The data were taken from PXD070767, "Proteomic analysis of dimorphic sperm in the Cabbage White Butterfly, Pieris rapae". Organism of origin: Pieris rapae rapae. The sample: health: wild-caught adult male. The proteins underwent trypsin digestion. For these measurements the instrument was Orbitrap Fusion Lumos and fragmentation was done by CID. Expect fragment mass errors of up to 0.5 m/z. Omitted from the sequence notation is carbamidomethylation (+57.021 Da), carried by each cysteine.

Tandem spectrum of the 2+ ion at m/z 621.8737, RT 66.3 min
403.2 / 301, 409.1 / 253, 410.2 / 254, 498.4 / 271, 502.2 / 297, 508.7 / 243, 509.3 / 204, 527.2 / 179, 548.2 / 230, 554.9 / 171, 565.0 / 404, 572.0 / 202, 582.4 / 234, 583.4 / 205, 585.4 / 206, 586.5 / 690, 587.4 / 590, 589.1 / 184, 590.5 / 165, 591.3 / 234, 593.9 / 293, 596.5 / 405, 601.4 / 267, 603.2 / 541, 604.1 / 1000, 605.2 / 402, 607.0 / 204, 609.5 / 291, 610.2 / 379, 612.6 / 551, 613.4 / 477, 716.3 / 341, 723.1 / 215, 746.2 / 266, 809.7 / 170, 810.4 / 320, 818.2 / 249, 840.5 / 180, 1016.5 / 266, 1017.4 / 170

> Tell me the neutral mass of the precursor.
By the relation M = (m/z − 1.00728) × 2, M is 1241.733 Da.

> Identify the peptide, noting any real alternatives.
LLAQTTLVEVR
Certainty: secure, 98%

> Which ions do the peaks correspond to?
403.2 is y3, 409.1 is b4-NH3 or y7²⁺, 502.2 is y4, 508.7 is y9²⁺, 527.2 is b5, 610.2 is b6-H2O, 612.6 is p-H2O²⁺, 716.3 is y6, 840.5 is b8, 1016.5 is y9, 1017.4 is y9+i

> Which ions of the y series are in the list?
y3, y4, y6 and y9.